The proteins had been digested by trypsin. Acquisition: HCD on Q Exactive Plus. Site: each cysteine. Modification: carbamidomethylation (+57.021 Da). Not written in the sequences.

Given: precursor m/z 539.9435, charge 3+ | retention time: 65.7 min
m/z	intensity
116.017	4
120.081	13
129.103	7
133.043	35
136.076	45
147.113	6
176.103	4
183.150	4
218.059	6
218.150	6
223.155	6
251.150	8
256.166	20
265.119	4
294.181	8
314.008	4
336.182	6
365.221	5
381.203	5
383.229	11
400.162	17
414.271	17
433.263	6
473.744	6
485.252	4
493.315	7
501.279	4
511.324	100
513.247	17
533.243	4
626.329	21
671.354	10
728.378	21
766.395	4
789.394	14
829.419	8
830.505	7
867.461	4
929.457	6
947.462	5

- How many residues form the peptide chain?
  Its length is 14 residues.

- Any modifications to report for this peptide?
  No, none to report.

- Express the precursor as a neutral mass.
  It comes to 1616.809 Da, via (m/z − 1.00728) × 3.

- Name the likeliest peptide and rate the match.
  FDHILYTGCPPVAK 99%

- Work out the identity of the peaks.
  120.081 imm F; 129.103 y1-18; 133.043 imm C(cam); 136.076 imm Y; 147.113 y1; 218.059 internal GC; 218.150 y2; 223.155 internal HI-28; 251.150 internal HI; 256.166 y5^2+; 265.119 internal YT; 294.181 internal PPV; 336.182 y6^2+; 365.221 internal PPVA; 400.162 b3; 414.271 y4; 485.252 a4; 511.324 y5; 513.247 b4; 626.329 b5; 671.354 y6; 728.378 y7; 789.394 b6; 829.419 y8; 929.457 b8-18; 947.462 b8

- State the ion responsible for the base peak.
  Assignment for m/z 511.324: y5, i.e. the last 5 residues (PPVAK), charge 1+.

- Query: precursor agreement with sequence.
  The theoretical m/z is 539.9413, which gives an error of +4.1 ppm.

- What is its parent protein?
  Aldehyde dehydrogenase (alh-4, A8XUD6, Caenorhabditis briggsae), residues 180 to 193 (shared; other genes: 5).

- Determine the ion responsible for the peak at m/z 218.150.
  The identity of the m/z 218.150 peak is y2: the last 2 residues (AK), charge 1+.